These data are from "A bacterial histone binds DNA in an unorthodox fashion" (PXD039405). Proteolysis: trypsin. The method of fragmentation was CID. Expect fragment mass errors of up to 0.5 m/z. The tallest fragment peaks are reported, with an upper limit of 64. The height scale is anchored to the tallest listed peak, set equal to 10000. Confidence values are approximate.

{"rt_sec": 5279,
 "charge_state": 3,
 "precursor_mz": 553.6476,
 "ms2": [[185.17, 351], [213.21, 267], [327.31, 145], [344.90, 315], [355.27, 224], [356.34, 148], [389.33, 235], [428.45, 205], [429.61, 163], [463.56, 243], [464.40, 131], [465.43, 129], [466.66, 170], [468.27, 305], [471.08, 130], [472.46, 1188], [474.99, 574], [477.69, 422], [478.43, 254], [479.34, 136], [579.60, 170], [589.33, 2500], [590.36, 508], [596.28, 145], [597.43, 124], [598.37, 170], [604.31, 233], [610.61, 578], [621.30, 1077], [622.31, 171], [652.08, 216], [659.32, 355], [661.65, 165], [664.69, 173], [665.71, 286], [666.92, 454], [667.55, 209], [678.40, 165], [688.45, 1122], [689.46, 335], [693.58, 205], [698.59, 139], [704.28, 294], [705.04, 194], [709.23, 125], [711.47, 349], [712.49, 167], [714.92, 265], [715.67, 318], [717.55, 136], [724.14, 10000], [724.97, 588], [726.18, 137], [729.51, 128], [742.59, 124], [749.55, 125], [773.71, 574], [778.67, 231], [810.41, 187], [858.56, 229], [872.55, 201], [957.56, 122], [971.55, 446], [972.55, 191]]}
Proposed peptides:
* LVNLRDPYVSINQK [firm, 99%]
Modifications: none
Elemental formula: C74H123N21O22
Calculated mass: 1657.9152 Da
Error: +3.5 ppm
Matched intensity: 62%
Bond coverage: 8 of 13
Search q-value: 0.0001
Protein match: PLD phosphodiesterase domain-containing protein (B9G79_12495, A0A1Z3NA63)
Protein positions: 305-318
Taxon: Bdellovibrio bacteriovorus
Measured neutral mass: 1657.921 Da
Order not shown by the fragments: R5-D6, P7-Y8, S10-I11, N12-K14
Labelled peaks: y3 +NQK at 389.33, y5 +SI at 589.33, y6 +V at 688.45, y6^2 at 344.90, y8^2 +PY at 474.99, y10^2 +RD at 610.61, y11^2 +L at 666.92, y12^2 +N at 724.14, y13^2 +V at 773.71, b2 +LV at 213.21, b6 at 711.47, b8 +PY at 971.55, a2 at 185.17, y5+i at 590.36, y6+i at 689.46, b6+i at 712.49, b8+i at 972.55